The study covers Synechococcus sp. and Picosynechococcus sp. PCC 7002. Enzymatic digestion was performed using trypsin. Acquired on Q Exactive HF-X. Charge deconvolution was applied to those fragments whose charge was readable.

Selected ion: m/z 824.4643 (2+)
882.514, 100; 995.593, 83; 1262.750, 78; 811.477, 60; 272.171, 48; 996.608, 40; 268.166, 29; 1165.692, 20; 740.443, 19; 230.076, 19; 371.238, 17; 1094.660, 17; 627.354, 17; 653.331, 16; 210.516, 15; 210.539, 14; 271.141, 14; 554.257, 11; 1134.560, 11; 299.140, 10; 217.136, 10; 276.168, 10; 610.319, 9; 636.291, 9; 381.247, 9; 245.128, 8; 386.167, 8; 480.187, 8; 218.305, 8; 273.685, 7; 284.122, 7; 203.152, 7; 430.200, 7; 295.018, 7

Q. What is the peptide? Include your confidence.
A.
1. GVNDPAVLAALQQVPR	secure

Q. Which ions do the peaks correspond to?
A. 882.514 (y(8)) | 995.593 (y(9)) | 1262.750 (y(12)) | 811.477 (y(7)) | 272.171 (y(2)) | 268.166 (internal PAV) | 1165.692 (y(11)) | 740.443 (y(6)) | 230.076 (internal ND) | 371.238 (y(3)) | 1094.660 (y(10)) | 627.354 (y(5)) | 653.331 (b(7)) | 271.141 (b(3)) | 554.257 (b(6)) | 610.319 (y(5)-NH3) | 636.291 (b(7)-NH3) | 381.247 (internal PAVL) | 386.167 (b(4)) | 284.122 (internal DPA)

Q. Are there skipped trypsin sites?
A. None present.

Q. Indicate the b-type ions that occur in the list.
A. b3, b4, b6 and b7.

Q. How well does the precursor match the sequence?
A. Using the theoretical m/z of 824.4625, one obtains an error of +2.2 ppm.

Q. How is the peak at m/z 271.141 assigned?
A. The annotation at m/z 271.141 is b(3), which stands for the first 3 residues (GVN), charge 1+.